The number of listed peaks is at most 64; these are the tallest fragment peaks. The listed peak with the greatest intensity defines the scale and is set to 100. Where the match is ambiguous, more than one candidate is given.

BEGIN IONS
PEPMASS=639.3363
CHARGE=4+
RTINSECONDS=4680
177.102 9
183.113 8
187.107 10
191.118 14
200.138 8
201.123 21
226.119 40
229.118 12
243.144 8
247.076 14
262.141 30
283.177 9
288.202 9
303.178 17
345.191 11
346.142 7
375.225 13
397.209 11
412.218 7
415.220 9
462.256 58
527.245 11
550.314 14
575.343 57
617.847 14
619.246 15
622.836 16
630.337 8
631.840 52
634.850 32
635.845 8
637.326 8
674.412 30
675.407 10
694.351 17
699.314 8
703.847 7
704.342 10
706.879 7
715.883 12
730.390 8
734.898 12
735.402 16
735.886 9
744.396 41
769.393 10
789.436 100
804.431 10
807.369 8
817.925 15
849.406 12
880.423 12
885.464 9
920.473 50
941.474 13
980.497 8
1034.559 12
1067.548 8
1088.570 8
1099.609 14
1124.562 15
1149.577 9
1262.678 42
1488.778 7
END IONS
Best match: IDGKVRTDITYPAGFMDVISIDK - high
Elemental formula: C114H184N28O36S; Cleavages seen: 13 of 22; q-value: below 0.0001; Taxon: Mus musculus; Precursor neutral mass: 2553.316 Da
Marked peaks:
| m/z | ion |
|---|---|
| 201.123 | a2 |
| 226.119 | int(PAG) |
| 229.118 | b2 |
| 247.076 | int(MD) |
| 262.141 | y2 |
| 346.142 | int(MDV) |
| 375.225 | y3 |
| 397.209 | b4-NH3 |
| 415.220 | int(DVIS) |
| 462.256 | y4 |
| 550.314 | b10^2 |
| 575.343 | y5 |
| 622.836 | b11-H2O^2 |
| 631.840 | b11^2 |
| 674.412 | y6 |
| 706.879 | b13-H2O^2 |
| 715.883 | b13^2 |
| 735.402 | b14-H2O^2 |
| 735.886 | b14-NH3^2 |
| 744.396 | b14^2 |
| 789.436 | y7 |
| 817.925 | b15^2 |
| 885.464 | b8 |
| 920.473 | y8 |
| 1067.548 | y9 |
| 1099.609 | b10 |
| 1124.562 | y10 |
| 1262.678 | b11 |

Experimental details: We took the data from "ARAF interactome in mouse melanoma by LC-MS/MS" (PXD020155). The sample analysed here came from Mus musculus. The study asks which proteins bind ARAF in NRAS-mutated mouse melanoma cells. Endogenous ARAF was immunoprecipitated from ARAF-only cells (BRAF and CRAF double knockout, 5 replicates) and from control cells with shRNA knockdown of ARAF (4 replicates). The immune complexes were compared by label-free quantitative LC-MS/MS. Conditions of this sample: strain: NRAS-mutated mouse melanoma cells; material: cultured melanoma cells; medium: HAM F-12 with 10% fetal bovine serum; extract: anti-ARAF immunoprecipitation, on-bead tryptic digest. Protein cleavage by trypsin. Fragment spectra were generated by HCD and measured on Q Exactive HF-X.